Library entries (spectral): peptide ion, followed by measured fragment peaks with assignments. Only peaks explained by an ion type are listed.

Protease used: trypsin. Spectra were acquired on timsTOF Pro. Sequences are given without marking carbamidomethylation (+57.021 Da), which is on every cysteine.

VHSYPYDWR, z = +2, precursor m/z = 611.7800
237.132	14	b2
361.197	51	y2
388.155	17	internal HSY
487.225	11	b4
553.238	13	y8-H2O^2+
562.244	28	y8^2+
603.271	16	precursor-NH3^2+
719.303	8	y5-NH3
736.335	100	y5
844.353	11	b7-H2O
899.394	50	y6
986.430	97	y7
987.429	98	y7 M+1
Assignment confidence: 0.99